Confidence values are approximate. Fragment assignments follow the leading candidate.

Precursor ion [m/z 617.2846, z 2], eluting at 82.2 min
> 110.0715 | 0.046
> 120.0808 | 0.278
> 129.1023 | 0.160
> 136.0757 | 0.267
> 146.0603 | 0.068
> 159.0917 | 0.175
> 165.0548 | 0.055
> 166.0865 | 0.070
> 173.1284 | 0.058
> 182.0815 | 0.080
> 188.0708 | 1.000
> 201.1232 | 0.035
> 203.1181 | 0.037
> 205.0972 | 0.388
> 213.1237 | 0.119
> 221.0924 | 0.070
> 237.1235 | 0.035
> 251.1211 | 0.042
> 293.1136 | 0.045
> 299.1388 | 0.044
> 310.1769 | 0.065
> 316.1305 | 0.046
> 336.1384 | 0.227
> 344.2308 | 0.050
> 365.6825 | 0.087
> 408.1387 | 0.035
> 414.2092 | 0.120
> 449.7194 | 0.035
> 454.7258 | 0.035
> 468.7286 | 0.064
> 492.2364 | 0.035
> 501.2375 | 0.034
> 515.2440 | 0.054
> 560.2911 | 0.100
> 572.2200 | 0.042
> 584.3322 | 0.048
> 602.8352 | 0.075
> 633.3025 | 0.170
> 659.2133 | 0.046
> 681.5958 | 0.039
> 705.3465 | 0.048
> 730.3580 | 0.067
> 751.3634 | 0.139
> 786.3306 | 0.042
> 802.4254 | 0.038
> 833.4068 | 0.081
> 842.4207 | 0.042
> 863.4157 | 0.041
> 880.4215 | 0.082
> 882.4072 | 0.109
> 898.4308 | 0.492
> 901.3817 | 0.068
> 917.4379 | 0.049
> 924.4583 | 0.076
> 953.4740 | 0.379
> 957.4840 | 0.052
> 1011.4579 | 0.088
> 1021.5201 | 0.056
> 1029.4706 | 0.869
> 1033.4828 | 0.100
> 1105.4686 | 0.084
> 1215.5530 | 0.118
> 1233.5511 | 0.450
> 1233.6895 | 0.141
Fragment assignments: y1 = 205.0972 | y2 = 336.1384 | y8 = 1105.4686 | b3 = 344.2308 | b6 = 751.3634 | b7 = 898.4308 | b7++ = 449.7194 | b8 = 1029.4706 | b8++ = 515.2440 | b7-H2O = 880.4215 | b8-H2O = 1011.4579 | int(DYE) = 408.1387 | F immonium = 120.0808 | Y immonium = 136.0757 | W immonium = 159.0917
Peptide matches:
#1 KSKDYEFMW	very high, 99%
Modified residues: none | Formula: C58H80N12O16S | Share of listed intensity explained: 40%

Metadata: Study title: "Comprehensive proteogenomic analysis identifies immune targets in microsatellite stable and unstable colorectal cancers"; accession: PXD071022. Source species: Homo sapiens. Measurement was carried out with no protease digestion. Analysis was carried out on Orbitrap Ascend.